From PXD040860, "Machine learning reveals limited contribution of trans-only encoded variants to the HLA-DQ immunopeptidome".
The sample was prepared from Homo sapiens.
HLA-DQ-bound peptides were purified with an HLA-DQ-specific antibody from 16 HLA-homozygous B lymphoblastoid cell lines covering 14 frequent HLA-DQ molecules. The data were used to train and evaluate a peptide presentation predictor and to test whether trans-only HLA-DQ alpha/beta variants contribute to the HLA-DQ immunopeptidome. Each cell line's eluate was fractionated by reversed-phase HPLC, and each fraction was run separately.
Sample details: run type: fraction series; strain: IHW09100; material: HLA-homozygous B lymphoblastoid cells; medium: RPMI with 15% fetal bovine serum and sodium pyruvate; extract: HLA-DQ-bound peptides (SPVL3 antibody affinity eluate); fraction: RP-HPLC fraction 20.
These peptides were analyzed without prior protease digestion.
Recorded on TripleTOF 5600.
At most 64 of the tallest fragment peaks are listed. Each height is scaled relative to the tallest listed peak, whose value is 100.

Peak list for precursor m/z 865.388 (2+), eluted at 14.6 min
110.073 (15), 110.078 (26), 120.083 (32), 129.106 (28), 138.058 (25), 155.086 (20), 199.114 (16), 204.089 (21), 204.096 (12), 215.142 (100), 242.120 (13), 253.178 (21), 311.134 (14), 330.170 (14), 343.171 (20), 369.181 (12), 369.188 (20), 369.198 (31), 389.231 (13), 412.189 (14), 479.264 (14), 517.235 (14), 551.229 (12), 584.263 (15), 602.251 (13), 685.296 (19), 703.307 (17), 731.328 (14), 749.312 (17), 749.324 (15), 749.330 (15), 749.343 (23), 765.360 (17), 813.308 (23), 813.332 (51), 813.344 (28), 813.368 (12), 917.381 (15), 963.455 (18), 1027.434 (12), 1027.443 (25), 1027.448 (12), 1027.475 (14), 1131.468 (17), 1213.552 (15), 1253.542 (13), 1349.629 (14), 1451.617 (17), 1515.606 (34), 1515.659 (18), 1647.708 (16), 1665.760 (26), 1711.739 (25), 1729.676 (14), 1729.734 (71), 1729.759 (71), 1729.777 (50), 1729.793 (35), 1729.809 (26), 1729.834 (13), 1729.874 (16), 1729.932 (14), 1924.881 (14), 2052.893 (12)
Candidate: TPGSSSWPTHSQM(+15.99)DPV (90%)
Mods: oxidation on M13
Calculated monoisotopic mass: 1728.7413 Da
Explained intensity: 29%
Cleavages seen: 7 of 15
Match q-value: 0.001
Species: Homo sapiens
Order not fixed by the main ion series: T1-P2, G3-S4, P8-Q12, P15-V16
Fragment annotation: imm H = 110.073; b2 = 199.114; y2 = 215.142; internal PGS = 242.120; y3 = 330.170; b4 = 343.171; b5-H2O = 412.189; b6 = 517.235; b7-H2O = 685.296; b7 = 703.307; b14-H2O++ = 749.312; y7-CH4SO = 765.360; y9-CH4SO = 963.455; y9 = 1027.448; y10 = 1213.552; b12 = 1253.542; b14 = 1515.606; prec = 1729.777